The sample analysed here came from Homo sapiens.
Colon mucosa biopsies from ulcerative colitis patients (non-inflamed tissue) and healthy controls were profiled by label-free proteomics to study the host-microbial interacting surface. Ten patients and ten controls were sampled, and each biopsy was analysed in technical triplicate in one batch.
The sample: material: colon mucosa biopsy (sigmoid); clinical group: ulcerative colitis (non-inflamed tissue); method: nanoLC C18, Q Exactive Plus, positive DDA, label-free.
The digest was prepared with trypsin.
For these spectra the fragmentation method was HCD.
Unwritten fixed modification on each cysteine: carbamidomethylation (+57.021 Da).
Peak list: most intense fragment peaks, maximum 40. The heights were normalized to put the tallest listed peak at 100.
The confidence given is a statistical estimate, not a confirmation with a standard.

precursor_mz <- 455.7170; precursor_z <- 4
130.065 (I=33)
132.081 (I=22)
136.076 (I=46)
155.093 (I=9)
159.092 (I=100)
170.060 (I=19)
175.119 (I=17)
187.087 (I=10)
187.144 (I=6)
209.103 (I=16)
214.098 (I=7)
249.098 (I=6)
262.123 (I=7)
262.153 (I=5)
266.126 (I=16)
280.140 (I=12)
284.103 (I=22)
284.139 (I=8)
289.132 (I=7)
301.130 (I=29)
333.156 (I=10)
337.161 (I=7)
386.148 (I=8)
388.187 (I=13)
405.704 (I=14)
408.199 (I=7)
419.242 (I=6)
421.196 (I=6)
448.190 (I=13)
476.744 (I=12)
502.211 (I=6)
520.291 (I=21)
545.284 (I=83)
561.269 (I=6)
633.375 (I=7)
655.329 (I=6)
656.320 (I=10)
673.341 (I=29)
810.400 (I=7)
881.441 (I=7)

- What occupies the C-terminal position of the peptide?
  R = arginine.

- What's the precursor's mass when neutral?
  Computed: 1818.839 Da. Method: (m/z − 1.00728) × 4.

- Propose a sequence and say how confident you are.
  WNFAYWAAHQPWSR - 99%

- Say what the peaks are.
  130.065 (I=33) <?>
132.081 (I=22) <?>
136.076 (I=46) <immonium Y>
155.093 (I=9) <?>
159.092 (I=100) <immonium W>
170.060 (I=19) <?>
175.119 (I=17) <y1>
187.087 (I=10) <?>
187.144 (I=6) <?>
209.103 (I=16) <internal AH>
214.098 (I=7) <?>
249.098 (I=6) <?>
262.123 (I=7) <?>
262.153 (I=5) <y2>
266.126 (I=16) <internal HQ>
280.140 (I=12) <internal AAH>
284.103 (I=22) <b2-NH3>
284.139 (I=8) <internal PW>
289.132 (I=7) <?>
301.130 (I=29) <b2>
333.156 (I=10) <internal NFA>
337.161 (I=7) <internal AHQ>
386.148 (I=8) <?>
388.187 (I=13) <?>
405.704 (I=14) <y6++>
408.199 (I=7) <internal AAHQ>
419.242 (I=6) <?>
421.196 (I=6) <?>
448.190 (I=13) <?>
476.744 (I=12) <y8++>
502.211 (I=6) <b4-NH3>
520.291 (I=21) <?>
545.284 (I=83) <y4>
561.269 (I=6) <y9-NH3++>
633.375 (I=7) <?>
655.329 (I=6) <y5-H2O>
656.320 (I=10) <y5-NH3>
673.341 (I=29) <y5>
810.400 (I=7) <y6>
881.441 (I=7) <y7>

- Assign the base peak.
  The ion immonium W gives the peak at m/z 159.092; it corresponds to the immonium ion of tryptophan.